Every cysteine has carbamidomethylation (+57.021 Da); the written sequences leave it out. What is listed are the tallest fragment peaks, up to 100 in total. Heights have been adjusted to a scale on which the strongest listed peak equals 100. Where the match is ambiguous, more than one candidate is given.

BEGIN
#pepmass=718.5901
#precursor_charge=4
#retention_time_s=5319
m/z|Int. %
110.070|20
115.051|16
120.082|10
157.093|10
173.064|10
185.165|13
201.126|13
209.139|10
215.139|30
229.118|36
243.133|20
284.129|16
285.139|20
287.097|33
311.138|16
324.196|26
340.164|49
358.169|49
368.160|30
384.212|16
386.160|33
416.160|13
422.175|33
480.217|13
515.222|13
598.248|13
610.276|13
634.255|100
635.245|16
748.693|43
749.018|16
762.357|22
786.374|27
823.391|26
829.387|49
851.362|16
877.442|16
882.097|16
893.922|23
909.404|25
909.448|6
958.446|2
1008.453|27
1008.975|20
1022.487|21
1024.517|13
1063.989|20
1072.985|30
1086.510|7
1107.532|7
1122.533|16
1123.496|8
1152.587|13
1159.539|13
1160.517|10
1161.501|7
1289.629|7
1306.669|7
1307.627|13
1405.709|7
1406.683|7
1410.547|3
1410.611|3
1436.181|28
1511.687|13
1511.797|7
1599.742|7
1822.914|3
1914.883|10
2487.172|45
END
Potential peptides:
* GGDGVELVETEGEGHVFHLFKPDCDK, probability 99%
Molecular formula: C125H187N33O43S
Calculated mass: 2870.3181 Da
Precursor mass error: +4.6 ppm
Intensity explained: 55%
Cleavages seen: 16 of 25
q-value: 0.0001
Precursor neutral mass: 2870.331 Da
Order not shown by the fragments: D3-G4, G12-H15, V16-F17, P22-D23, C24-K26
Peak assignments: y5 634.255 | a5 358.169 | y21+++ 829.387 | y19+++ 748.693 | internal VE 229.118 | b5 386.160 | b4 287.097 | y3 422.175 | internal EL-CO 215.139 | b5-H2O 368.160 | y18++ 1072.985 | y17++ 1008.453 | y20+++ 786.374 | y7 909.404 | y6 762.357 | y8 1022.487 | imm H 110.070 | internal EL 243.133 | y18-H2O++ 1063.989 | b2 115.051 | y19++ 1122.533 | y9 1159.539 | b7-H2O 610.276 | y16 1914.883 | imm F 120.082 | b11 1086.510 | y11 1405.709

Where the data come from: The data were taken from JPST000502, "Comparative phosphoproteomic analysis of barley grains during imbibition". Embryos from imbibed half-grains were extracted in 8 M urea, digested with Lys-C and trypsin, and SDB-XC desalted. Phosphopeptides were enriched by HAMMOC titania tips and analysed by LC-MS/MS on a TripleTOF 5600. The digestion used trypsin. Instrument: TripleTOF 5600.